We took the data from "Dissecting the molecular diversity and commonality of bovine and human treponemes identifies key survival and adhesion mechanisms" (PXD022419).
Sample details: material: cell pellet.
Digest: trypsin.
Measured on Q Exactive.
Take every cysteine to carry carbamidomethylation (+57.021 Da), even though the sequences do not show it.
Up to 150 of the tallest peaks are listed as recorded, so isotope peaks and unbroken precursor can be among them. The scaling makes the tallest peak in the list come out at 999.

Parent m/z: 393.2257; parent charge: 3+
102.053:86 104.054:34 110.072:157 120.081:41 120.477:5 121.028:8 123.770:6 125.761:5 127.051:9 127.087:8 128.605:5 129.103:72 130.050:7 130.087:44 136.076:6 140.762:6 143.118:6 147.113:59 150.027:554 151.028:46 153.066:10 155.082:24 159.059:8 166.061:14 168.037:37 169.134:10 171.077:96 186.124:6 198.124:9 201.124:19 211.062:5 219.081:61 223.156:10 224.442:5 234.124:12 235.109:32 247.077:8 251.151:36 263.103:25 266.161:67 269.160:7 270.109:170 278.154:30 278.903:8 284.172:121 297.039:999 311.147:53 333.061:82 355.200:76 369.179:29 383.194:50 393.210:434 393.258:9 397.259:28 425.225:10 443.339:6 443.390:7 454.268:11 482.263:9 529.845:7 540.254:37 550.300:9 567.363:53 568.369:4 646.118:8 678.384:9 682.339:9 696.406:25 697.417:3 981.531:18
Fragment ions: [(110.072, "imm H"), (129.103, "y1-H2O"), (130.087, "y1-NH3"), (147.113, "y1"), (169.134, "a2"), (266.161, "y2-H2O"), (284.172, "y2"), (369.179, "b4"), (397.259, "y3"), (454.268, "a5"), (482.263, "b5"), (567.363, "y5"), (568.369, "y5 13C"), (696.406, "y6"), (981.531, "y9")]
Proposed sequence: VPGDIEGLIHK [very high]
Modifications: none
Monoisotopic mass: 1176.6503 Da
Explained intensity: 18%
Bond coverage: 7 of 10
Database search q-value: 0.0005